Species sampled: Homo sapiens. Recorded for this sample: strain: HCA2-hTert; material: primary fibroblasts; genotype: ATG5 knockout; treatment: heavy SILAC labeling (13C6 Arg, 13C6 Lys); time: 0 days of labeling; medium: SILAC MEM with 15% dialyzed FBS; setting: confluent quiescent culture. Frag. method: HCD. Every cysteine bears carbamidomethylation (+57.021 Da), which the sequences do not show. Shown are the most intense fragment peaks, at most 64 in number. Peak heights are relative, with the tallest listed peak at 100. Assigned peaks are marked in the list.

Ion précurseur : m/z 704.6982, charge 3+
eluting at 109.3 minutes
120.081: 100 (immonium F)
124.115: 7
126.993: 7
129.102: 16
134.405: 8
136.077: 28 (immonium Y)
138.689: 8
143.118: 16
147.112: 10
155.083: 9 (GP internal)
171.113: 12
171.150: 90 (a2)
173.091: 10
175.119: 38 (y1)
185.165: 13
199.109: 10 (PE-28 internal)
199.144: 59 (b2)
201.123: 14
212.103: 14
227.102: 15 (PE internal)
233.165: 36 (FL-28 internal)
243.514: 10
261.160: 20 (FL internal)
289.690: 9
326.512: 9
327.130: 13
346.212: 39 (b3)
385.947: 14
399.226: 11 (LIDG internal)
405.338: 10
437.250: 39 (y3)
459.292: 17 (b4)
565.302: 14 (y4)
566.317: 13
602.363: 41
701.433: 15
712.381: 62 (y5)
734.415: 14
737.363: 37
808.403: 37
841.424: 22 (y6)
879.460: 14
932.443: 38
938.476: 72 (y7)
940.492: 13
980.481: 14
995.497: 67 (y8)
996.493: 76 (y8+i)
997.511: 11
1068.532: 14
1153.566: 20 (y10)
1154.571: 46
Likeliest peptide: VVFLIDGSQSAGPEFQYVR
Estimated probability: 0.99
Not ruled out: -
PTMs: none
Calculated mass: 2111.0688 Da
Error: +1.9 ppm
Intensity explained: 62%
Protein's organism: Homo sapiens
Neutral mass: 2111.073 Da